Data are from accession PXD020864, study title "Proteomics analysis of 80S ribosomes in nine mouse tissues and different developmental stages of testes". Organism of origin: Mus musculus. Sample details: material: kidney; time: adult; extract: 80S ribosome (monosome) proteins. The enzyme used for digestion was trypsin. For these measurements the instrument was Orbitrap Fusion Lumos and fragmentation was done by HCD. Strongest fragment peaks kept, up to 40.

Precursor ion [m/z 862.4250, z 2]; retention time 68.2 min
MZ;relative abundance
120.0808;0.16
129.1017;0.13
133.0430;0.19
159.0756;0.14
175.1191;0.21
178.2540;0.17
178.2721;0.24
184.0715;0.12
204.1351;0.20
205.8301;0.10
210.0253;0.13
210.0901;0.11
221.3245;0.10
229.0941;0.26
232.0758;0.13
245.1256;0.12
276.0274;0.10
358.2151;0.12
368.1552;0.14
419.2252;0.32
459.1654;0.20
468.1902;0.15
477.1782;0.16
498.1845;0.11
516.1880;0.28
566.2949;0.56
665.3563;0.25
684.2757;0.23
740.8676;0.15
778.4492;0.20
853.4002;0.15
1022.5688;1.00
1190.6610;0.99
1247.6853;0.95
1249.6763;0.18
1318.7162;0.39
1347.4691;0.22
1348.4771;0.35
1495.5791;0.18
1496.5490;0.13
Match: SGTC[Carbamidomethyl]AGPAPFLVFSQGK [firm, 99%]
PTMs: carbamidomethylation on C4
Formula: C77H118N20O23S
Calculated mass: 1722.8399 Da
Precursor error: -2.6 ppm
Backbone bonds with an ion: 8 of 16
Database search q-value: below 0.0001
Neutral mass: 1722.835 Da
Order not shown by the fragments: S1-C4, P7-A8, P9-F10, L11-V12, S14-Q15, G16-K17
Fragment ions: 204.14 = y2, 419.23 = y4, 566.29 = y5, 778.45 = y7, 1022.57 = y9, 1190.66 = y11, 1247.69 = y12, 1318.72 = y13, 477.18 = b5, 129.10 = y1-18, 459.17 = b5-18, 516.19 = b6-18, 684.28 = b8-18, 159.08 = GT internal, 232.08 = C[Carbamidomethyl]A internal, 358.22 = PFL internal, 120.08 = immonium F, 133.04 = immonium C(cam)